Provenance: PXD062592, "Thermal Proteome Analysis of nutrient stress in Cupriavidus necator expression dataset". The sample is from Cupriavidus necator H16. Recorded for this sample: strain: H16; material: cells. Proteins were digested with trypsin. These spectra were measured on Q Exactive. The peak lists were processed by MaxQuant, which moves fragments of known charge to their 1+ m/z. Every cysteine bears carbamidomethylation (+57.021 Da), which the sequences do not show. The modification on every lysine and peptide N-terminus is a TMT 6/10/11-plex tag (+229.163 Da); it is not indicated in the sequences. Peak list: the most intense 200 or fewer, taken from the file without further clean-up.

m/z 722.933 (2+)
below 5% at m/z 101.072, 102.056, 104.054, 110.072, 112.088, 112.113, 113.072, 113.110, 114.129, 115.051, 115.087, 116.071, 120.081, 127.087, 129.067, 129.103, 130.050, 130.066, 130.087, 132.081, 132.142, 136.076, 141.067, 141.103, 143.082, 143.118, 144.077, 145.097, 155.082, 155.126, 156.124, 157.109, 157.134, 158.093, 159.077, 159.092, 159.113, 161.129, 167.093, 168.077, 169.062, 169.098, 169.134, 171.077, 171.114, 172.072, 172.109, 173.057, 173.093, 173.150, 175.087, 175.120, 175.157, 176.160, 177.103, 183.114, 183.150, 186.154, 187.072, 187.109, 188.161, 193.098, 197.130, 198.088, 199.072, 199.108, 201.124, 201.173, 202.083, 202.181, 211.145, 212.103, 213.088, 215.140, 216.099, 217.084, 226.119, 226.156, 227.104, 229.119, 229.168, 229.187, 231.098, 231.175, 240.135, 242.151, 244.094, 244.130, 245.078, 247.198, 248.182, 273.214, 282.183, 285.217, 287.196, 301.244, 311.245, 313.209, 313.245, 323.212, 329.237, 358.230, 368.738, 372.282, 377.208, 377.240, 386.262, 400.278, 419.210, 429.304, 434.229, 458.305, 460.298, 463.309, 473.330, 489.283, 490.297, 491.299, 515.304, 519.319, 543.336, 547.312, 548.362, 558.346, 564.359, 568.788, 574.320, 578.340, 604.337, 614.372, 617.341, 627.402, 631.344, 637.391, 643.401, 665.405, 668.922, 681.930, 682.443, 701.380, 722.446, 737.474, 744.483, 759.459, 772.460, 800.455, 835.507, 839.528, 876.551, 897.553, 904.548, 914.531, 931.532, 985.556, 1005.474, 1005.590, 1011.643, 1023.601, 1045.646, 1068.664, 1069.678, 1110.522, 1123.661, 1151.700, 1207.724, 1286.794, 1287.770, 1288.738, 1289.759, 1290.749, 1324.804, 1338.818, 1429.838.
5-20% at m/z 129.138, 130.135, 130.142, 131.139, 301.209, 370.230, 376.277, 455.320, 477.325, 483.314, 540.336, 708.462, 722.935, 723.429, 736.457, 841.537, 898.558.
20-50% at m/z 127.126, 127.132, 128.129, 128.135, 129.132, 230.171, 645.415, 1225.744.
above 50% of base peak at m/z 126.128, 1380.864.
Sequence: M[Oxidation]GIGPVPATK
Confidence in the match: high
Competing matches: n/a
Mods: oxidation on M1; Bonds covered: 9 of 9; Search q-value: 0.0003; Taxon: Cupriavidus necator; Precursor neutral mass: 1443.851 Da
Annotated peaks: 104.054 [imm(M)]; 126.128 [reporter]; 127.126 [reporter]; 127.132 [reporter]; 128.129 [reporter]; 128.135 [reporter]; 129.132 [reporter]; 129.138 [reporter]; 130.135 [reporter]; 130.142 [reporter]; 131.139 [reporter]; 132.142 [reporter iso1]; 230.171 [whole tag]; 231.175 [whole tag iso1]; 370.230 [b2-CH4SO]; 376.277 [y1]; 377.208 [b1]; 434.229 [b2]; 460.298 [y2-NH3]; 477.325 [y2]; 483.314 [b3-CH4SO]; 519.319 [a3]; 540.336 [b4-CH4SO]; 547.312 [b3]; 548.362 [y3]; 604.337 [b4]; 627.402 [y4-H2O]; 637.391 [b5-CH4SO]; 645.415 [y4]; 722.935 [precursor++]; 736.457 [b6-CH4SO]; 744.483 [y5]; 772.460 [a6]; 800.455 [b6]; 841.537 [y6]; 898.558 [y7]; 904.548 [b8-CH4SO]; 1005.590 [b9-CH4SO]; 1011.643 [y8]; 1068.664 [y9]